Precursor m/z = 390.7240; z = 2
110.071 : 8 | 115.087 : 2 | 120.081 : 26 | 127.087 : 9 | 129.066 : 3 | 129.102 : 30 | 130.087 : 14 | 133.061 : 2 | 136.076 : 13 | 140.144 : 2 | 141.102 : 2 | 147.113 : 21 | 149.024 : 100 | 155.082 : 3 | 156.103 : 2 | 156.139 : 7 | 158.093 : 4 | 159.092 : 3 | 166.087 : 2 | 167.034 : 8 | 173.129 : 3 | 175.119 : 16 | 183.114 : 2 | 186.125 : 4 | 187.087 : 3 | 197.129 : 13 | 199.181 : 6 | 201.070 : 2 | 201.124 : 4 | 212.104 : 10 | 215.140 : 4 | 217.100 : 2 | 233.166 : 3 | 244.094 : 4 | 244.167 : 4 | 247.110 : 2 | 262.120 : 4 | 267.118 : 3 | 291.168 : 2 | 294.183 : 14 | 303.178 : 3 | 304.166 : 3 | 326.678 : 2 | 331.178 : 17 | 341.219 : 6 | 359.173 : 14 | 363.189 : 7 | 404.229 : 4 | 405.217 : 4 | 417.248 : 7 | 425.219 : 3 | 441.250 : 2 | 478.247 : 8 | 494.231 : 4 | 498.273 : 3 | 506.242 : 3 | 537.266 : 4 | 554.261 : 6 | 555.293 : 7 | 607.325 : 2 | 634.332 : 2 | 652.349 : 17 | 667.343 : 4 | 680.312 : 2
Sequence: KPGGFFK [high, 99%]
Mods: none
Calculated mass: 779.4330 Da
Mass error: +0.6 ppm
Intensity explained: 34%
Source protein: N-terminal kinase-like protein (yata, Q9VAH7)
Organism: Drosophila melanogaster
Order not shown by the fragments: none
Annotated peaks: 147.113 [y1] | 294.183 [y2] | 441.250 [y3] | 498.273 [y4] | 555.293 [y5] | 652.349 [y6] | 326.678 [y6 2+] | 634.332 [b6] | 129.102 [y1-H2O] | 130.087 [y1-NH3] | 212.104 [int PGG] | 262.120 [int GGF] | 359.173 [int PGGF] | 506.242 [int PGGFF] | 120.081 [imm(F)]

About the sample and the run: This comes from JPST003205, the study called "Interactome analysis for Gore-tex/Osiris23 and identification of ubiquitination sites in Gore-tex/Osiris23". Derived from Drosophila melanogaster. Proteins were proteolysed with trypsin.